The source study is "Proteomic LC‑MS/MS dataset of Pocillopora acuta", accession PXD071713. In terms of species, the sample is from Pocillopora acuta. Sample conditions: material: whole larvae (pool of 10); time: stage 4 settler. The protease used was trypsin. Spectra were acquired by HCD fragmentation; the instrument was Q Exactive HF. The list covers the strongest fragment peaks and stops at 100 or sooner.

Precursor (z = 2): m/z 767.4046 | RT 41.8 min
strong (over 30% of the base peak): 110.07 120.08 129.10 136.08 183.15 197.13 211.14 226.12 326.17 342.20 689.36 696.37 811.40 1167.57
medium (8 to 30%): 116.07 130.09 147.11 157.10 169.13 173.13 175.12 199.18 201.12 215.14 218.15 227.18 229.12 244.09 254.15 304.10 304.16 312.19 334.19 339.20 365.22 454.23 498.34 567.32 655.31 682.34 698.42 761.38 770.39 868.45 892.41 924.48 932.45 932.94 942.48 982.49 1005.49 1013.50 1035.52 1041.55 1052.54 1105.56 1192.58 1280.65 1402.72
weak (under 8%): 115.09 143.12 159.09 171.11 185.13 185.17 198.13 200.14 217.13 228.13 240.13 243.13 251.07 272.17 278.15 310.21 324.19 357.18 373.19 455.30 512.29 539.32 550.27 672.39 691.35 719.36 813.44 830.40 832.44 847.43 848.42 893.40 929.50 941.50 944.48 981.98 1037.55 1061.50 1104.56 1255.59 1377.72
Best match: GVPLDQLDPSFFAK
Estimated probability: 0.90
Monoisotopic mass: 1532.7875 Da; Precursor mass error: +4.7 ppm; Matched intensity: 43%; Cleavages seen: 11 of 13; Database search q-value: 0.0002; Source protein: Matrin-type domain-containing protein (PMEA_00009168, A0AAU9WNS0); Position in protein: 290-303; Precursor neutral mass: 1532.795 Da
What each peak is: y6 = 696.37; imm(F) = 120.08; a2 = 129.10; y10 = 1167.57; y12++ = 689.36; int(PLD) = 326.17; y7 = 811.40; int(PLDQLD) = 682.34; y1 = 147.11; y8 = 924.48; y8-NH3++ = 454.23; b10-NH3 = 1005.49; y11 = 1280.65; y3 = 365.22; y2-NH3 = 201.12; y1-NH3 = 130.09; y2 = 218.15; y9 = 1052.54; y9-NH3 = 1035.52; b3 = 254.15; int(PLDQL) = 567.32; b2 = 157.10; y4 = 512.29; int(VPL) = 310.21; int(LDQ) = 357.18; int(PSFFA) = 550.27; y2-H2O = 200.14